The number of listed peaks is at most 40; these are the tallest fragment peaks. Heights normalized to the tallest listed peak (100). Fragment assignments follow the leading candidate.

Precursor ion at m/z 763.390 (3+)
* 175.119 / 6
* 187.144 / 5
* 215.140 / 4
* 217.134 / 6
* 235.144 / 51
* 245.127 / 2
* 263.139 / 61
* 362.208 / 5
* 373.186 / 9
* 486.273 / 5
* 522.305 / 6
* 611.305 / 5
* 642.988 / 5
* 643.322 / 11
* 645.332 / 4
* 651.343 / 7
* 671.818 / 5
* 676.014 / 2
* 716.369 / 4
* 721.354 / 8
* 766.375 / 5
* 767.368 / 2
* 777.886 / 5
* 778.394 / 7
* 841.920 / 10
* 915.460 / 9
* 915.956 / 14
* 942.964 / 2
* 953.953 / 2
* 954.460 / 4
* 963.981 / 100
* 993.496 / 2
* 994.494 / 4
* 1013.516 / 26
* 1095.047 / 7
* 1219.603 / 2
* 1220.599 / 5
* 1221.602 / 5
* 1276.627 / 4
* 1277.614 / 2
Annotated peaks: y(1) at 175.119 | y(4) at 522.305 | y(5) at 651.343 | y(6) at 766.375 | y(8) at 993.496 | y(11)(2+) at 671.818 | y(12)(2+) at 721.354 | y(13)(2+) at 777.886 | y(14)(2+) at 841.920 | y(15)(2+) at 915.460 | y(16)(2+) at 963.981 | y(16)(3+) at 642.988 | y(17)(2+) at 1013.516 | y(17)(3+) at 676.014 | y(18)(2+) at 1095.047 | b(2) at 263.139 | b(3) at 362.208 | b(2)-18 at 245.127 | b(6)-18 at 716.369 | a(2) at 235.144 | internal-PFQ at 373.186 | internal-PFQL at 486.273 | y(13)(2+) 13C at 778.394 | y(15)(2+) 13C at 915.956
Candidates:
  VYVPFQLVTPENLDEFLSR + a sodium ion in place of a proton (+21.982 Da) (site open) (prob. 90%)
Organism: Paracoccus denitrificans

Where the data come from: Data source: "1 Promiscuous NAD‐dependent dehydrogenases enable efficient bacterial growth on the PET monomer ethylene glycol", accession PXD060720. Organism of origin: Paracoccus denitrificans SD1. Recorded for this sample: material: cells. Digestion of the proteins employed trypsin. Acquisition: HCD on Orbitrap Exploris 480.